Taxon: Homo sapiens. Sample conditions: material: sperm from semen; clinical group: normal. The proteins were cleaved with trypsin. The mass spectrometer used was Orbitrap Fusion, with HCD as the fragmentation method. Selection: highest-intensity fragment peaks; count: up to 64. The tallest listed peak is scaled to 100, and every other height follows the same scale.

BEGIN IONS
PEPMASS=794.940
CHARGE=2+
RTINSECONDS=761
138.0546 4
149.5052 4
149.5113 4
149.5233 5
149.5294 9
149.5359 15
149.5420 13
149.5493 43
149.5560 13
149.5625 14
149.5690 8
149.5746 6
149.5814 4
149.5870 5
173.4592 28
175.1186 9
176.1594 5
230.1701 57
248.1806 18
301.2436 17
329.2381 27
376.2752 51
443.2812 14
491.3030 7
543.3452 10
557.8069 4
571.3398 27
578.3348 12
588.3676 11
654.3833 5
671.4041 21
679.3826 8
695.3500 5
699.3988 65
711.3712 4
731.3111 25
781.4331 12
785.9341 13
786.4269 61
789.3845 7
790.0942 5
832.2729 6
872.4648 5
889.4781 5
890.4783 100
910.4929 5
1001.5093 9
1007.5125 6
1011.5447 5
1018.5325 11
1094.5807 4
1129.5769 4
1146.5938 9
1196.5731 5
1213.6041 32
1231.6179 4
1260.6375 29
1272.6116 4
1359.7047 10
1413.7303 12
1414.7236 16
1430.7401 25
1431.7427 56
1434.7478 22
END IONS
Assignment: [+229.1629]-VNQQPNTSDK[+229.1629]
Estimated confidence: secure, 99%
Mods: a TMT 6/10/11-plex tag on the N-terminus and a TMT 6/10/11-plex tag on K10
Molecular formula: C61[13C]8H115N17[15N]2O23
Calculated monoisotopic mass: 1587.8622 Da
Explained intensity: 57%
Bond coverage: 8 of 9
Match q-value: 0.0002
Protein: Ubiquitin carboxyl-terminal hydrolase 14 (USP14, P54578)
Order not fixed by the main ion series: P5-N6
Assignments: 230.1701 is tag ion, 301.2436 is a1+, 329.2381 is b1+, 376.2752 is y1+, 443.2812 is b2+, 491.3030 is y2+, 543.3452 is a3+, 571.3398 is b3+, 578.3348 is y3+, 671.4041 is a4+, 679.3826 is y4+, 699.3988 is b4+, 785.9341 is p-H2O++, 786.4269 is p-NH3++, 872.4648 is y6-H2O+, 890.4783 is y6+, 910.4929 is b6+, 1001.5093 is y7-NH3+, 1011.5447 is b7+, 1018.5325 is y7+, 1129.5769 is y8-NH3+, 1146.5938 is y8+, 1196.5731 is b9-NH3+, 1213.6041 is b9+, 1260.6375 is y9+